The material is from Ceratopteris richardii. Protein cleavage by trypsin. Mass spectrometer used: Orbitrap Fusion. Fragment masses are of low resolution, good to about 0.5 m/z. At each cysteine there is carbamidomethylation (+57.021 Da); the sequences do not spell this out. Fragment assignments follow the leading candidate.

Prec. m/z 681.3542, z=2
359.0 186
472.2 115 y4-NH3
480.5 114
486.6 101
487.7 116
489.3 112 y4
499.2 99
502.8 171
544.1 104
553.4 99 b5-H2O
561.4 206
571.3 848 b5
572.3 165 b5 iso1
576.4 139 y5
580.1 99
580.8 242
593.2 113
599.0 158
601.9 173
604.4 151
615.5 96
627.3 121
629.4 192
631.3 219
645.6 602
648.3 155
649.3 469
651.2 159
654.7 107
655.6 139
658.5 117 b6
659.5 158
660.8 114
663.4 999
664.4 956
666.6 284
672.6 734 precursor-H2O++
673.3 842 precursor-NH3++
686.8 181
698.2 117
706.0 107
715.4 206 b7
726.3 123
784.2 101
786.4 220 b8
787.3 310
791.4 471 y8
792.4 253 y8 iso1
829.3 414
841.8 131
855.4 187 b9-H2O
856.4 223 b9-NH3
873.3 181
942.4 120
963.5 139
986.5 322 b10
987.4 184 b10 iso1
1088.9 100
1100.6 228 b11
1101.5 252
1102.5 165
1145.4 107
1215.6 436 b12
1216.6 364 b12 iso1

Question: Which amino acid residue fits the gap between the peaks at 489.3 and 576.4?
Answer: The peaks are 87.1 apart, matching serine (S) with residue mass 87.0.

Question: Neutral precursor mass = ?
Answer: By the relation M = (m/z − 1.00728) × 2, M is 1360.694 Da.

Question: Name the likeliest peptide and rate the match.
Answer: RVLSDSGASLNDK 0.99

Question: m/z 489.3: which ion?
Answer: It is y4 at m/z 489.3: the last 4 residues (LNDK), charge 1+.

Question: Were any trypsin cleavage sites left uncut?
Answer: Uncut after R1; total 1.

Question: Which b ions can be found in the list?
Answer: b5, b6, b7, b8, b10, b11 and b12.